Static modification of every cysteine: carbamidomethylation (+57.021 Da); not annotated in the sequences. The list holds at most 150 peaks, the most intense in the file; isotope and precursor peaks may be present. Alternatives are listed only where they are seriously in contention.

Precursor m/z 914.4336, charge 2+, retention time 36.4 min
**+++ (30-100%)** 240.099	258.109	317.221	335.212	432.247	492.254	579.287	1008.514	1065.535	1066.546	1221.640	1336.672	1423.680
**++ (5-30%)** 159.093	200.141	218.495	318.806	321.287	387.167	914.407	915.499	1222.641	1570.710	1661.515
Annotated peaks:
ion	m/z
y3 +GLK	317.22
y4 +D	432.25
y8	1008.51
y9 +G	1065.54
y11 +GV	1221.64
y12 +D	1336.67
y13 +S	1423.68
b2 +EQ	258.11
b2-H2O	240.10
b3-H2O	387.17
imm W	159.09
y9 13C	1066.55
y11 13C	1222.64
Top hit: EQFSDGVGYNWIDGLK
Est. probability: 99%
Modified residues: none
Calculated mass: 1826.8475 Da
Share of listed intensity explained: 68%
Bonds covered: 8 of 15
Observed mass: 1826.853 Da
Residues whose order the peaks leave open: E1-Q2, G6-V7, Y9-I12, G14-K16

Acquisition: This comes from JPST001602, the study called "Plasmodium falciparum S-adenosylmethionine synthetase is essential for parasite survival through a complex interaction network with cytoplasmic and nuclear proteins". Sample conditions: organism: Plasmodium falciparum; strain: NF54; extract: streptavidin pull-down of biotinylated proteins; method: nanoLC-MS/MS Orbitrap Exploris 480 DDA positive mode. The protease here was trypsin. Dissociation method: HCD.